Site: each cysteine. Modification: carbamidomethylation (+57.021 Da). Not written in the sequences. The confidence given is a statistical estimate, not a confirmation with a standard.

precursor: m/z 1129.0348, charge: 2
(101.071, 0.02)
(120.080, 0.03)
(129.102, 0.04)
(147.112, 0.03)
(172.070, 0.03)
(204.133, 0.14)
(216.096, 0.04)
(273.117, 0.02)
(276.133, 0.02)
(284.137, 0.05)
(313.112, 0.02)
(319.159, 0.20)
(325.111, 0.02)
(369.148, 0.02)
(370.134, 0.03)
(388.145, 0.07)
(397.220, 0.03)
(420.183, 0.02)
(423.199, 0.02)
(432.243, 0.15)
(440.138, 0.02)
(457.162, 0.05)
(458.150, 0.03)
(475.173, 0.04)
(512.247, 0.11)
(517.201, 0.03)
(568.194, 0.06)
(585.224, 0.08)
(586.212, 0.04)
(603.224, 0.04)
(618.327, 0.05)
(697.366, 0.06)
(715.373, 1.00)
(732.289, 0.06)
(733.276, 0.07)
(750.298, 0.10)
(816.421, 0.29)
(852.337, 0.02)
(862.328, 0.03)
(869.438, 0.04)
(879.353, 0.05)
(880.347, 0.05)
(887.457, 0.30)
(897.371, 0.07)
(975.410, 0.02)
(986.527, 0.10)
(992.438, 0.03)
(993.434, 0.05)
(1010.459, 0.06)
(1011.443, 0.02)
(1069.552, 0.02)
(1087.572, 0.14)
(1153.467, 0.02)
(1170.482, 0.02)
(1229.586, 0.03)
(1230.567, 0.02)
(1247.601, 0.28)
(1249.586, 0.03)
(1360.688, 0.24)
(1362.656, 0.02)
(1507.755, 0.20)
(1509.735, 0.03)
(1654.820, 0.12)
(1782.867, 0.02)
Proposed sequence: DTNGSQFFLCTVATPWLDGK
Confidence in the match: 99%
Also possible: n/a
Modified residues: only the fixed ones; Chemical formula: C101H149N25O32S; Calculated mass: 2256.0521 Da; Precursor error: +1.3 ppm; Share of listed intensity explained: 92%; Bonds covered: 16 of 19; Protein's organism: Marchantia polymorpha; Neutral mass: 2256.055 Da; Residues the ladder does not order: D1-G4
Fragment assignments:
- immonium Q, 101.07
- immonium F, 120.08
- y(1)-H2O, 129.10
- y(1), 147.11
- internal NG, 172.07
- y(2), 204.13
- internal TN, 216.10
- internal TNG, 273.12
- internal QF, 276.13
- internal PW, 284.14
- b(3)-H2O, 313.11
- y(3), 319.16
- b(4)-H2O, 370.13
- b(4), 388.15
- internal PWL, 397.22
- internal GSQF, 420.18
- internal QFF, 423.20
- y(4), 432.24
- b(5)-H2O, 457.16
- b(5)-NH3, 458.15
- b(5), 475.17
- internal PWLD, 512.25
- b(6)-H2O, 585.22
- b(6)-NH3, 586.21
- y(5), 618.33
- y(6)-H2O, 697.37
- y(6), 715.37
- b(7)-H2O, 732.29
- b(7)-NH3, 733.28
- b(7), 750.30
- y(7), 816.42
- b(8)-H2O, 879.35
- b(8)-NH3, 880.35
- y(8), 887.46
- b(8), 897.37
- y(9), 986.53
- b(9)-H2O, 992.44
- b(9)-NH3, 993.43
- b(9), 1010.46
- y(10)-H2O, 1069.55
- y(10), 1087.57
- b(10), 1170.48
- y(11)-H2O, 1229.59
- y(11)-NH3, 1230.57
- y(11), 1247.60
- y(12), 1360.69
- y(13), 1507.76
- y(14), 1654.82
- y(15), 1782.87

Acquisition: Material from Marchantia polymorpha was analysed. The sample: run type: fraction series; material: thallus with rhizoids; pooled conditions: Tak-1, Tak-2, Mpfer-1, Mpmri-1; extract: strong cation exchange fractionation; fraction: SCX fraction 8. Digest: trypsin. Instrument: Q Exactive Plus (fragmentation by HCD).